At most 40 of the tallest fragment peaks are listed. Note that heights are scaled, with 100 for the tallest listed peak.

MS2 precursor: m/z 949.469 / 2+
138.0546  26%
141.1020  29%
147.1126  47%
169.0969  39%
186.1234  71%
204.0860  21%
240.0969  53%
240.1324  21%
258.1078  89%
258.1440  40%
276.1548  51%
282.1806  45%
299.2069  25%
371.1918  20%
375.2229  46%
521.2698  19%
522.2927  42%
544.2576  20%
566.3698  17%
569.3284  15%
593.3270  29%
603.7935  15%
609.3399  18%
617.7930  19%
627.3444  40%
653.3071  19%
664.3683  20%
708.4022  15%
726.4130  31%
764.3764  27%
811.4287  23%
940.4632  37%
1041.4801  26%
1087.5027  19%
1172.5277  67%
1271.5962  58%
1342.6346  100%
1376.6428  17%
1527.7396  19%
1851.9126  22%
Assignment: EQLK[Carbamidomethyl]AVMDDFAAFVEK
Posterior probability: 0.90
Other possibilities: n/a
Theoretical neutral mass: 1896.9292 Da; Cleavages seen: 13 of 15; From protein: Albumin (ALB, P02768); Organism: Homo sapiens; Residues the ladder does not order: E1-Q2
Peak assignments: 147.1126: y1, 240.0969: b2-H2O, 258.1078: b2, 258.1440: y2-H2O, 276.1548: y2, 299.2069: int(LK[Carbamidomethyl]), 371.1918: b3, 375.2229: y3, 522.2927: y4, 544.2576: b9 2+, 593.3270: y5, 609.3399: b5-H2O, 617.7930: b10 2+, 627.3444: b5, 653.3071: b11 2+, 664.3683: y6, 708.4022: b6-H2O, 726.4130: b6, 764.3764: y13 2+, 811.4287: y7, 940.4632: precursor-H2O 2+, 1041.4801: y9, 1087.5027: b9, 1172.5277: y10, 1271.5962: y11, 1342.6346: y12, 1376.6428: b12, 1527.7396: y13

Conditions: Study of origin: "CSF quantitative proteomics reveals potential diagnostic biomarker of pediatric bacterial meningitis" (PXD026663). The sample derives from Homo sapiens. CSF 50 ul, RapigestSF denaturation, DTT reduction, IAM alkylation, overnight trypsin digestion, desalting; nanoLC (EASY-nLC 1000) Q Exactive Plus, 120 min gradient, DDA HCD. Experimental condition: material: cerebrospinal fluid. Digestion protease: trypsin. The peak lists were processed by MaxQuant, which moves fragments of known charge to their 1+ m/z.